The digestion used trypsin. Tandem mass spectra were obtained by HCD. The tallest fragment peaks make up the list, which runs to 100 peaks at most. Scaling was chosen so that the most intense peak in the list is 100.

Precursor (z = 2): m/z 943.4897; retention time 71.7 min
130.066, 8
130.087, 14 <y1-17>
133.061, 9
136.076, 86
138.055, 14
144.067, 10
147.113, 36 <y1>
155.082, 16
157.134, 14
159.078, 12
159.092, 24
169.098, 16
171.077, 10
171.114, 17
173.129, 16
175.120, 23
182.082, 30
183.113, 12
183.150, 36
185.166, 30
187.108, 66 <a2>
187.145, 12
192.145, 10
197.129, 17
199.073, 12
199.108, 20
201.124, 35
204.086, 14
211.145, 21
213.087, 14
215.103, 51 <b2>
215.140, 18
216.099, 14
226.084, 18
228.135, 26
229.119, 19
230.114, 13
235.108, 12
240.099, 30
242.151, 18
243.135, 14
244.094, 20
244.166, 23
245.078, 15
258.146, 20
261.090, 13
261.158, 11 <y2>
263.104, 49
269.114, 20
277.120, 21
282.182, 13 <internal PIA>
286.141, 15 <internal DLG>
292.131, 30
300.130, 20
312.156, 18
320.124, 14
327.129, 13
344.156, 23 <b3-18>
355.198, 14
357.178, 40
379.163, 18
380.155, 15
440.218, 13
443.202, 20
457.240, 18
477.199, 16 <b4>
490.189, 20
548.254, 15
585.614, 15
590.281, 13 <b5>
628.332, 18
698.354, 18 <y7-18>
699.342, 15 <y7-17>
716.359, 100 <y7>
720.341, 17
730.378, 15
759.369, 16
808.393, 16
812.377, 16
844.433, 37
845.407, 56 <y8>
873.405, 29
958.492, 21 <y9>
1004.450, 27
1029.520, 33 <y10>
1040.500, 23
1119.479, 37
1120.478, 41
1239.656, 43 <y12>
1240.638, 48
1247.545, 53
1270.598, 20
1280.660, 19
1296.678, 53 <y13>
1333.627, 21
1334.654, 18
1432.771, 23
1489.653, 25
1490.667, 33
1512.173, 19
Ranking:
1. DVFDLGPIALEPAESANK - 90%
Modifications: none
Chemical formula: C84H132N20O29
Precursor mass error: +9.5 ppm
Bond coverage: 10 of 17
Precursor neutral mass: 1884.965 Da